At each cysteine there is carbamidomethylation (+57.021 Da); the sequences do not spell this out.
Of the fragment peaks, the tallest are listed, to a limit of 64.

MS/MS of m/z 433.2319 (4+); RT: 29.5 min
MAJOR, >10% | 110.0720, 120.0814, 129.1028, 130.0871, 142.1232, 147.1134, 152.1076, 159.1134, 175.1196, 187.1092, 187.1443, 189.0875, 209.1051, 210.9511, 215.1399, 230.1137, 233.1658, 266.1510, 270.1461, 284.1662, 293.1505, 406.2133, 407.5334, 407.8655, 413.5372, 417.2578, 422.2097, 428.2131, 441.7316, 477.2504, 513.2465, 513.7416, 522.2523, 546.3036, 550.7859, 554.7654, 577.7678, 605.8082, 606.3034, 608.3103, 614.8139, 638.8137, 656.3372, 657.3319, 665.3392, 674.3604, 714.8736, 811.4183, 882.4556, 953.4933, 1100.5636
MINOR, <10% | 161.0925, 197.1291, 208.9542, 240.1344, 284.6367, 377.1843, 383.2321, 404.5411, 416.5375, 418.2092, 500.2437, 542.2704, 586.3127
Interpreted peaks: 175.12 [y1], 417.26 [y3], 546.30 [y4], 674.36 [y5], 811.42 [y6], 406.21 [y6++], 882.46 [y7], 441.73 [y7++], 953.49 [y8], 477.25 [y8++], 1100.56 [y9], 550.79 [y9++], 614.81 [y10++], 665.34 [y11++], 714.87 [y12++], 215.14 [b2], 657.33 [b12++], 542.27 [y9-NH3++], 605.81 [y10-H2O++], 606.30 [y10-NH3++], 197.13 [b2-H2O], 383.23 [b4-H2O], 187.14 [a2], 159.11 [int(SV-CO)], 161.09 [int(TS-CO)], 187.11 [int(SV)], 189.09 [int(TS)], 209.11 [int(AH)], 230.11 [int(TQ)], 377.18 [int(TQF)], 418.21 [int(QFAA)], 110.07 [immonium H], 120.08 [immonium F]
Best match: LTSVTQFAAHQENKR 99%
Modified residues: none
Theoretical neutral mass: 1728.8907 Da
Explained intensity: 63%
Organism: Homo sapiens

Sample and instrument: The origin of the sample is Homo sapiens. Precursors were fragmented using HCD.